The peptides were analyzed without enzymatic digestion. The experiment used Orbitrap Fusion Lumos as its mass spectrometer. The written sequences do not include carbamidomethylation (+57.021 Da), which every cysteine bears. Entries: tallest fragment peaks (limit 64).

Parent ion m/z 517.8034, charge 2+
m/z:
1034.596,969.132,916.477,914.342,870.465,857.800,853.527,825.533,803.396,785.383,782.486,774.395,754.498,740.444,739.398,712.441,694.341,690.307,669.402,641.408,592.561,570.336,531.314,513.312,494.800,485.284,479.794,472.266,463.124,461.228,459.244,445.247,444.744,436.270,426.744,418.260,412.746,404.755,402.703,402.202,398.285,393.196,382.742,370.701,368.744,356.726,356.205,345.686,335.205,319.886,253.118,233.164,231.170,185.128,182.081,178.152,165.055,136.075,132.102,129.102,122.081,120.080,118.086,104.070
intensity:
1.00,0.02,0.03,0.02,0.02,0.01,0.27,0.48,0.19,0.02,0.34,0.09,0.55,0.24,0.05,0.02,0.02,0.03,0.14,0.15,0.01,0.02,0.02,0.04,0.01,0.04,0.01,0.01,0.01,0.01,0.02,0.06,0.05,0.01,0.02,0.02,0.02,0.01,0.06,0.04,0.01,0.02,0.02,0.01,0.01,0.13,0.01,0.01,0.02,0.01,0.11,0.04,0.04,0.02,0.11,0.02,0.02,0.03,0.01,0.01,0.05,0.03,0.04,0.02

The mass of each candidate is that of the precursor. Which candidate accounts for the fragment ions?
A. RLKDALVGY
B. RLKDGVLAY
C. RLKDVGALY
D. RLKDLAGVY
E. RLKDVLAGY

Answer: B
How many b and y ions does each candidate match? 4 for A, 9 for B, 7 for C, 4 for D and 4 for E.

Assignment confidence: firm
Fragment assignments:
m/z 182.081: y1
m/z 253.118: y2
m/z 398.285: b3
m/z 513.312: b4
m/z 570.336: b5
m/z 669.402: b6
m/z 335.205: b6 2+
m/z 782.486: b7
m/z 853.527: b8
m/z 382.742: b7-H2O 2+
m/z 418.260: b8-H2O 2+
m/z 641.408: a6
m/z 825.533: a8
m/z 1034.596: parent
m/z 136.075: immonium Y